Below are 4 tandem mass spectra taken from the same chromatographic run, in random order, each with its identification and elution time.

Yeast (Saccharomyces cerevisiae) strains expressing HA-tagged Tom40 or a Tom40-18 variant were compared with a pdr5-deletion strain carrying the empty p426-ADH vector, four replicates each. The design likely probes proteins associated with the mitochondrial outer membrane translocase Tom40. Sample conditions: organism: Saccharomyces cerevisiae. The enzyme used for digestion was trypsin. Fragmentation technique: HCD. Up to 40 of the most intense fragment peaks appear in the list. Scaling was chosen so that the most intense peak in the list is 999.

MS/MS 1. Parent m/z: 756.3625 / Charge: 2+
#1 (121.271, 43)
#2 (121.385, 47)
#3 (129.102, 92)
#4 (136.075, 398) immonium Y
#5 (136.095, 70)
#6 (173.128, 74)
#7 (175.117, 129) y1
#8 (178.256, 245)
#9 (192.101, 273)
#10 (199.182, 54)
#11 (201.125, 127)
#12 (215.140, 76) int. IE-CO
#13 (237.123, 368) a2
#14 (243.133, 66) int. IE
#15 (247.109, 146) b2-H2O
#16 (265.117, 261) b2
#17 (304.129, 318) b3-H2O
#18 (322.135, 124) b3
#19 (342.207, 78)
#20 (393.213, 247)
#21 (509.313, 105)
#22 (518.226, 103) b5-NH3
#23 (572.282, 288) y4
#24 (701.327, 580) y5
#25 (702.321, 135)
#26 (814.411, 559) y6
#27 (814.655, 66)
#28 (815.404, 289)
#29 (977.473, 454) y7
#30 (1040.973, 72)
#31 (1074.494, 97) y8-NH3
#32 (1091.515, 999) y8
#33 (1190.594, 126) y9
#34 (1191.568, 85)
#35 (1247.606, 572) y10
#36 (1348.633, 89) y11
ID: YTGVNYIESYFR
Certainty: 99%
Recorded at 102.4 min

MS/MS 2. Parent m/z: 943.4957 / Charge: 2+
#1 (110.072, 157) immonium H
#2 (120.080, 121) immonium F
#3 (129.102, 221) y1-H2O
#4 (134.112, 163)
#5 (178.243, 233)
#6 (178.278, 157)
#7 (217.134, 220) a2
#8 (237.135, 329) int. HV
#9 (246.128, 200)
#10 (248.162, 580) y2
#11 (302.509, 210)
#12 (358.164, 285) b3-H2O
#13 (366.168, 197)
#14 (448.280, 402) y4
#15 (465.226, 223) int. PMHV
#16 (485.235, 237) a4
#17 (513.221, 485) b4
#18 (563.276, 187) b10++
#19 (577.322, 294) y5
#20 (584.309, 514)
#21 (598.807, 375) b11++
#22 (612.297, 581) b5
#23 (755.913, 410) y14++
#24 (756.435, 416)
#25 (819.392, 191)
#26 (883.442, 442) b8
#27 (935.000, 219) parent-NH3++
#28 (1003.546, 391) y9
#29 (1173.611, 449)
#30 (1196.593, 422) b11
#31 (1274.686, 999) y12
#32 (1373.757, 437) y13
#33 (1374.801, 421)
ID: FPMHVTAVQNAIESITK
Certainty: 99%
Recorded at 97.7 min

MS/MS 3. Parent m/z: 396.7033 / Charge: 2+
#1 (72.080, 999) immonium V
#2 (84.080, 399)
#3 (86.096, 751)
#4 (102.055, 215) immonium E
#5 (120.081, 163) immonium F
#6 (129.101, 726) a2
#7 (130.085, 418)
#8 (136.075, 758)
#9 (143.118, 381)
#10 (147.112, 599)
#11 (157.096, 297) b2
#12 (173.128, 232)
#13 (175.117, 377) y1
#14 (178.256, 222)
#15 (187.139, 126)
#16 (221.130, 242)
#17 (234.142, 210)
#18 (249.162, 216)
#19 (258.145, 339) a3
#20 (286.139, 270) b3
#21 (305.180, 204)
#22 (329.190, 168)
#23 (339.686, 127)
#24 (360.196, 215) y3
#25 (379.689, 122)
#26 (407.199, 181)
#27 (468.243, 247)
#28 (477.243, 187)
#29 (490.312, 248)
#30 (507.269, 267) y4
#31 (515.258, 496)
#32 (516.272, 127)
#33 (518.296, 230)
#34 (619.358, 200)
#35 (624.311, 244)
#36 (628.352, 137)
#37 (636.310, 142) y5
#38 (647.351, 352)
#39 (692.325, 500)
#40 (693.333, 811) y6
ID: VGEFGQR
Certainty: 95%
Recorded at 52.9 min

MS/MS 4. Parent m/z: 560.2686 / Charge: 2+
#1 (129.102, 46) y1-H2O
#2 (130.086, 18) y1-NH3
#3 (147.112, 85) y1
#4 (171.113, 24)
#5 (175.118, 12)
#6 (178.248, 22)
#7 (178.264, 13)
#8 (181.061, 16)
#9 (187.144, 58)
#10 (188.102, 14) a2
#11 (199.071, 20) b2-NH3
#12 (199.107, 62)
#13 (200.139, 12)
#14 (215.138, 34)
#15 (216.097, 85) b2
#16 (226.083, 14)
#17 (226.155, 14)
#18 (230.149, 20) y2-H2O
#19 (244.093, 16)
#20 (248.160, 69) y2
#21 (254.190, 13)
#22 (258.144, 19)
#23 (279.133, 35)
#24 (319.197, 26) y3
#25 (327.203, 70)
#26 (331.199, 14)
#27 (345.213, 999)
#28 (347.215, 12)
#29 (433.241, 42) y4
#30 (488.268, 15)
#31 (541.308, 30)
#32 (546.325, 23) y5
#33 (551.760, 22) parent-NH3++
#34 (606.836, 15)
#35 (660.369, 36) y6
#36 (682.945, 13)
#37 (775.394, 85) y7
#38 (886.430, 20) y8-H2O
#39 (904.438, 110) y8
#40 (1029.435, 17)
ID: TNEDNINATK
Certainty: 99%
Recorded at 41.4 min